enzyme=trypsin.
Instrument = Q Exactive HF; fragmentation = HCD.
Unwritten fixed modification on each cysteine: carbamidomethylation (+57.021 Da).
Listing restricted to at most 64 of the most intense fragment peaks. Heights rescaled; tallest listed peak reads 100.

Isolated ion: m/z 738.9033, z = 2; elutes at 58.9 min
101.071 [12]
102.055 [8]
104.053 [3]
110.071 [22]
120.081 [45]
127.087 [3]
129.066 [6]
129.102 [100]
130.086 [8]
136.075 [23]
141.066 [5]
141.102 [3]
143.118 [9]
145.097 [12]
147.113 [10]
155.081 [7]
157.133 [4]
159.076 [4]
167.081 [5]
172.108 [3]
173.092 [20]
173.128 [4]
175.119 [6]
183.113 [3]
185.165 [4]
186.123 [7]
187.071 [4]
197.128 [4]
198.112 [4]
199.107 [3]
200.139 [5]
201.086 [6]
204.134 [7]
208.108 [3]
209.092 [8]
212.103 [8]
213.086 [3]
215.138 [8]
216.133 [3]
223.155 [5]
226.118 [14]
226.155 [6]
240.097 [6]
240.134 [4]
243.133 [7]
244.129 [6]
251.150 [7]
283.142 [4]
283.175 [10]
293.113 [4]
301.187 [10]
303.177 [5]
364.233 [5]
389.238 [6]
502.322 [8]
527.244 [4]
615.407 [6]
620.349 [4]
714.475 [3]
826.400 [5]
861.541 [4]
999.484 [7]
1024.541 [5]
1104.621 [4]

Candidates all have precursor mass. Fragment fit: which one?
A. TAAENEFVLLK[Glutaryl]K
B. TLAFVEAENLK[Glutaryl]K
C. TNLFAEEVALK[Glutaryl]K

Answer: A (TAAENEFVLLK[Glutaryl]K). Compare the matched b and y ions: 9 for A, 4 for B and 3 for C.

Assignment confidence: fairly high
Peak identities: y1 at 147.11, y2 at 389.24, y3 at 502.32, y4 at 615.41, y5 at 714.48, y6 at 861.54, y8 at 1104.62, b2 at 173.09, b3 at 244.13, y1-H2O at 129.10, y1-NH3 at 130.09, b2-H2O at 155.08, b3-H2O at 226.12, a2 at 145.10, a3 at 216.13, E immonium at 102.06, F immonium at 120.08